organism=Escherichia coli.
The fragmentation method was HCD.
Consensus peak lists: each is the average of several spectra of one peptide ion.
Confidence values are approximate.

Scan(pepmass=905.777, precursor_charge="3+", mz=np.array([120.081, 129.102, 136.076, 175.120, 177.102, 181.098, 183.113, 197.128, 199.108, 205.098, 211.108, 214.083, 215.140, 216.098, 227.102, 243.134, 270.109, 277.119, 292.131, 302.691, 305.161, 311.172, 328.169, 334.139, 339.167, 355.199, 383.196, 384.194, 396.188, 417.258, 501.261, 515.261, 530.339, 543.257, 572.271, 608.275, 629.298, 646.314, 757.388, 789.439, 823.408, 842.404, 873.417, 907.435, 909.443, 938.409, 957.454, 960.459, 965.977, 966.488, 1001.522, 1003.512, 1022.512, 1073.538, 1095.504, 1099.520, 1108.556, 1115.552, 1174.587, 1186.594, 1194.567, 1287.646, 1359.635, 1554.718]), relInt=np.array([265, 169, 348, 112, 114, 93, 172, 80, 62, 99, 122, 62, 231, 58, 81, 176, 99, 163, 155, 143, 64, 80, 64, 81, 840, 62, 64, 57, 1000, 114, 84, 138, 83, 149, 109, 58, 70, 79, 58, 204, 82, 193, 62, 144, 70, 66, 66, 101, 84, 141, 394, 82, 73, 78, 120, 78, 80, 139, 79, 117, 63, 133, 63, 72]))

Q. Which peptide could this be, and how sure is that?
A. {"Q[Gln->pyro-Glu]VQGFEINGNTGSLTANPDC[Carbamidomethyl]VINRK": "99%"}

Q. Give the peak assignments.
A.
* 417.258 = y3 +NRK
* 530.339 = y4 +I
* 789.439 = y6 +C[Carbamidomethyl]V
* 1001.522 = y8 +PD
* 501.261 = y8(2+)
* 1115.552 = y9 +N
* 1186.594 = y10 +A
* 1287.646 = y11 +T
* 823.408 = y15(2+)
* 965.977 = y18(2+) +NGN
* 1022.512 = y19(2+) +I
* 211.108 = b2 +Q[Gln->pyro-Glu]V
* 339.167 = b3 +Q
* 396.188 = b4 +G
* 543.257 = b5 +F
* 129.102 = y1-H2O
* 957.454 = y18-NH3(2+)
* 183.113 = a2
* 311.172 = a3
* 515.261 = a5
* 177.102 = GF-CO internal
* 197.128 = LT-H2O internal
* 205.098 = GF internal
* 215.140 = LT internal
* 216.098 = NT internal
* 243.134 = EI internal
* 277.119 = FE internal
* 334.139 = GFE internal
* 384.194 = TANP internal
* 120.081 = Imm-F
* 966.488 = y18(2+) M+1

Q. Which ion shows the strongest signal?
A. Peak at m/z 396.188, assigned b4: the first 4 residues (QVQG), charge 1+.

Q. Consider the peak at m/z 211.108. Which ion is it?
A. m/z: 211.108 | Ion: b2 | Description: the first 2 residues (QV), charge 1+

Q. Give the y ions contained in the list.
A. y3, y4, y6, y8, y9, y10, y11, y15, y18 and y19.